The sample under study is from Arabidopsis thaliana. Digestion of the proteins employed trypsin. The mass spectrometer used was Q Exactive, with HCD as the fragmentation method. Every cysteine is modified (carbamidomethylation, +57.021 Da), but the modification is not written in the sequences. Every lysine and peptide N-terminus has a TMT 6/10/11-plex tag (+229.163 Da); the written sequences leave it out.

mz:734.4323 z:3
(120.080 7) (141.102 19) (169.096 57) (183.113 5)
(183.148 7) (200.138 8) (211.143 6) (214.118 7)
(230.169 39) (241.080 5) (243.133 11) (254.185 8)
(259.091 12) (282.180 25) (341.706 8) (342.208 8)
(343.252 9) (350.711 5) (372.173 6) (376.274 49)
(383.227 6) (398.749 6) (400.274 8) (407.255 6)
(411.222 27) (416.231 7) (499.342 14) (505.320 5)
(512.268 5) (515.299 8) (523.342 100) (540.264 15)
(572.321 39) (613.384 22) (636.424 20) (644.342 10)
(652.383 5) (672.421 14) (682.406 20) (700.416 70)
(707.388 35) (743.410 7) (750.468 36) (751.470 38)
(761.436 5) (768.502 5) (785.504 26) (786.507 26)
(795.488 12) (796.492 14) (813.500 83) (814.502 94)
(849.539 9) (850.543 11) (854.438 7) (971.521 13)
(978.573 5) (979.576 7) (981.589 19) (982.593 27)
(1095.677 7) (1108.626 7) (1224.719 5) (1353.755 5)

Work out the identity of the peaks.
376.274 -> y1 +K, 523.342 -> y2 +F, 636.424 -> y3 +I, 750.468 -> y4 +N, 849.539 -> y5 +V, 978.573 -> y6 +E, 343.252 -> b1 +I, 400.274 -> b2 +G, 499.342 -> b3 +V, 613.384 -> b4 +N, 700.416 -> b5 +S, 813.500 -> b6 +I, 981.589 -> b8 +PA, 682.406 -> b5-H2O, 795.488 -> b6-H2O, 672.421 -> a5, 785.504 -> a6, 141.102 -> PA-CO internal, 169.096 -> PA internal, 183.148 -> IP-CO internal, 211.143 -> IP internal, 214.118 -> VN internal, 241.080 -> EE-H2O internal, 243.133 -> IE internal, 259.091 -> EE internal, 282.180 -> IPA internal, 372.173 -> IEE internal, 411.222 -> PAIE internal, 540.264 -> PAIEE internal, 120.080 -> imm(F), 230.169 -> tag ion, 786.507 -> a6 isotope

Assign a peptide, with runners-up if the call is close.
IGVNSIPAIEEVNIFK
Probability: 99%
Close rivals: n/a

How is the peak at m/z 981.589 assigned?
m/z 981.589: b8, the first 8 residues (IGVNSIPA), charge 1+.

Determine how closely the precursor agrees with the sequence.
Computed m/z 734.4364, giving -5.6 ppm error.

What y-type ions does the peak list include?
y1, y2, y3, y4, y5 and y6.